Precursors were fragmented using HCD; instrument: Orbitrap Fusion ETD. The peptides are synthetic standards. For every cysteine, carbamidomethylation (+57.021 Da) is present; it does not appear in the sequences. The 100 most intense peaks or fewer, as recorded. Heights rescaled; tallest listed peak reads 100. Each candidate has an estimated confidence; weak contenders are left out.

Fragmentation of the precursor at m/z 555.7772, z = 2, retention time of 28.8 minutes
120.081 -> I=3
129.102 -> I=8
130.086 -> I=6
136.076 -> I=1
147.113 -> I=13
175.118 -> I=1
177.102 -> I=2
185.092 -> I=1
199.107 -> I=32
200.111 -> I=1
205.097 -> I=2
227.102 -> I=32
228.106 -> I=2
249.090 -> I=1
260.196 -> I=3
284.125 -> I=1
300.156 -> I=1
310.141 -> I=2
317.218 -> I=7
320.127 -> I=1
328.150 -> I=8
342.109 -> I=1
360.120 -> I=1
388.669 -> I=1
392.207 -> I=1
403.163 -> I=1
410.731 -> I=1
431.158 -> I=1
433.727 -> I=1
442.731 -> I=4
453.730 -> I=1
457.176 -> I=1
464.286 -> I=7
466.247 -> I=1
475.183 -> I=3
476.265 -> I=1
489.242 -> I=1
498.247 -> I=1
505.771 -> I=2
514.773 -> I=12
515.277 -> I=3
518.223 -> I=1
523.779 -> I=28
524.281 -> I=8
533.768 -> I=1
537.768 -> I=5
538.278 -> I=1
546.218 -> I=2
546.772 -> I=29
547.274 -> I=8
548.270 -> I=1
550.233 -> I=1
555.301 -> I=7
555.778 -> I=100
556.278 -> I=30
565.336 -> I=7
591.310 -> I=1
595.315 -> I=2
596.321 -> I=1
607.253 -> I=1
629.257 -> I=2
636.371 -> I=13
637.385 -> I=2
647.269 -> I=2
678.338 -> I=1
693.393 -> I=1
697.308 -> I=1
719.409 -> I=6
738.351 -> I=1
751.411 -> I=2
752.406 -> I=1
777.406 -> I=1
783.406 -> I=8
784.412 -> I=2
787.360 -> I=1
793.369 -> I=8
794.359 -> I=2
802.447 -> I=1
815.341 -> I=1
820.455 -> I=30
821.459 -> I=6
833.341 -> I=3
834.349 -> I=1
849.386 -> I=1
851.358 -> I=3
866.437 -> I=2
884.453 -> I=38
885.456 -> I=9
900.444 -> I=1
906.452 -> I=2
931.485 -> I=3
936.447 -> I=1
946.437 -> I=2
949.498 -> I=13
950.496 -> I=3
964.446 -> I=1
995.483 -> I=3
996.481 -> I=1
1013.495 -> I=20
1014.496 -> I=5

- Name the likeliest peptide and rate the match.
  PETM(ox)ATFGLK - very strong, 99%

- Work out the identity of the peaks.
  {"147.113": "y1", "260.196": "y2", "317.218": "y3", "464.286": "y4", "565.336": "y5", "636.371": "y6", "783.406": "y7", "392.207": "y7²⁺", "884.453": "y8", "442.731": "y8²⁺", "1013.495": "y9", "227.102": "b2", "328.150": "b3", "475.183": "b4", "546.218": "b5", "647.269": "b6", "851.358": "b8", "964.446": "b9", "129.102": "y1-H2O", "130.086": "y1-NH3", "719.409": "y7-CH4SO", "820.455": "y8-CH4SO", "866.437": "y8-H2O", "410.731": "y8-CH4SO²⁺", "433.727": "y8-H2O²⁺", "949.498": "y9-CH4SO", "995.483": "y9-H2O", "498.247": "y9-H2O²⁺", "310.141": "b3-H2O", "457.176": "b4-H2O", "629.257": "b6-H2O", "787.360": "b8-CH4SO", "833.341": "b8-H2O", "900.444": "b9-CH4SO", "946.437": "b9-H2O", "199.107": "a2", "300.156": "a3", "518.223": "a5", "936.447": "a9", "523.779": "p-CH4SO²⁺", "546.772": "p-H2O²⁺", "555.778": "p²⁺", "177.102": "internal-FG-CO", "205.097": "internal-FG", "249.090": "internal-TM(ox)", "320.127": "internal-TM(ox)A", "120.081": "imm(F)", "200.111": "a2 iso1", "228.106": "b2 iso1", "524.281": "p-CH4SO²⁺ iso1", "547.274": "p-H2O²⁺ iso1", "556.278": "p²⁺ iso1", "637.385": "y6 iso1", "784.412": "y7 iso1", "821.459": "y8-CH4SO iso1", "834.349": "b8-H2O iso1", "885.456": "y8 iso1", "950.496": "y9-CH4SO iso1", "996.481": "y9-H2O iso1", "1014.496": "y9 iso1"}